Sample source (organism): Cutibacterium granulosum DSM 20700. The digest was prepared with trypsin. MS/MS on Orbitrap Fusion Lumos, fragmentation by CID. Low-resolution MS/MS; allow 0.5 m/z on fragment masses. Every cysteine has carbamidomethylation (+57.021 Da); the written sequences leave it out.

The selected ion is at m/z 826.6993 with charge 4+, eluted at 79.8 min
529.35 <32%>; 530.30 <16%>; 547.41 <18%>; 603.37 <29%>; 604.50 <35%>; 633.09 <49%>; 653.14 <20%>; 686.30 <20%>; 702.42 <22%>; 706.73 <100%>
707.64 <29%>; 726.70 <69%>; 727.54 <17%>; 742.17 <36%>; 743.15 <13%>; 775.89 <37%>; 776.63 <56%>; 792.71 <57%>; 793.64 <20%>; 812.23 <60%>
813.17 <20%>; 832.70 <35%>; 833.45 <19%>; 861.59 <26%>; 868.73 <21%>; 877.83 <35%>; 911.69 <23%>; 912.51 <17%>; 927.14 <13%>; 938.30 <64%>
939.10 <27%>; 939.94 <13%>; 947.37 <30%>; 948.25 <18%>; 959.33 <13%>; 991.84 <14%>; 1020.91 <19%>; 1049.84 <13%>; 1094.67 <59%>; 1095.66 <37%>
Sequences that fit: {"IVQAGPIEQTLTAEVLGTAFGLPLVVSHDDGR": "90%"}
Modified residues: none
Formula: C147H239N39O47
Theoretical neutral mass: 3302.7511 Da
Precursor error: +5.2 ppm
Matched intensity: 37%
Bonds covered: 10 of 31
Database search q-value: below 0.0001
Observed mass: 3302.768 Da
Order not shown by the fragments: I1-A13, G17-T18, P23-V26, S27-R32
Ions assigned:
529.35 <32%> ?; 530.30 <16%> ?; 547.41 <18%> ?; 603.37 <29%> ?; 604.50 <35%> y11 2+; 633.09 <49%> y12 2+; 653.14 <20%> ?; 686.30 <20%> y6; 702.42 <22%> ?; 706.73 <100%> ?
707.64 <29%> ?; 726.70 <69%> ?; 727.54 <17%> ?; 742.17 <36%> y14 2+; 743.15 <13%> ?; 775.89 <37%> ?; 776.63 <56%> ?; 792.71 <57%> ?; 793.64 <20%> ?; 812.23 <60%> ?
813.17 <20%> ?; 832.70 <35%> b16 2+; 833.45 <19%> ?; 861.59 <26%> ?; 868.73 <21%> ?; 877.83 <35%> y17 2+; 911.69 <23%> b18 2+; 912.51 <17%> ?; 927.14 <13%> y18 2+; 938.30 <64%> b19-H2O 2+
939.10 <27%> ?; 939.94 <13%> ?; 947.37 <30%> b19 2+; 948.25 <18%> ?; 959.33 <13%> ?; 991.84 <14%> y19 2+; 1020.91 <19%> b20 2+; 1049.84 <13%> ?; 1094.67 <59%> y10; 1095.66 <37%> y10 13C